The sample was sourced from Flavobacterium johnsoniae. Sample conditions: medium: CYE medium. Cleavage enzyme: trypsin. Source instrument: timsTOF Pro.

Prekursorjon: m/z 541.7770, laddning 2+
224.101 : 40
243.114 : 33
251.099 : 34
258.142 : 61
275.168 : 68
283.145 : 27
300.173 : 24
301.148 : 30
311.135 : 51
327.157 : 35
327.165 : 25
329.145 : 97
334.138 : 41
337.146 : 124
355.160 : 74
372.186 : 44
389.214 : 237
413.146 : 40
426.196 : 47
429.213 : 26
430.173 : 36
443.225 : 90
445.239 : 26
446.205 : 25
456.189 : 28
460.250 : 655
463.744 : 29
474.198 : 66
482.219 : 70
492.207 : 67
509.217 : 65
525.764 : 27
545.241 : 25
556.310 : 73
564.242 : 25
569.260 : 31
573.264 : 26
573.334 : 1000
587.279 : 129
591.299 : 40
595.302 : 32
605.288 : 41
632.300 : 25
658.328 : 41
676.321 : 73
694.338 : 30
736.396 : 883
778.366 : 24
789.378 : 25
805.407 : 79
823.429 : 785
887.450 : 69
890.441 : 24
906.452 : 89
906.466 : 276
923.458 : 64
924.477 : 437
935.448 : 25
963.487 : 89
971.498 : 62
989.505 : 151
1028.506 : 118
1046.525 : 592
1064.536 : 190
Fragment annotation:
y(2): 275.168
y(3): 389.214
y(4): 460.250
y(5): 573.334
y(6): 736.396
y(7): 823.429
y(8): 924.477
b(7): 694.338
y(2)-NH3: 258.142
y(3)-NH3: 372.186
y(4)-NH3: 443.225
y(5)-NH3: 556.310
y(8)-H2O: 906.466
b(4)-H2O: 329.145
b(5)-H2O: 492.207
b(6)-H2O: 605.288
Putative peptide: GTTSYIANQK, 0.99
Molecular formula: C46H75N13O17 | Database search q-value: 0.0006 | Precursor neutral mass: 1081.539 Da | Order not shown by the fragments: G1-T2, Q9-K10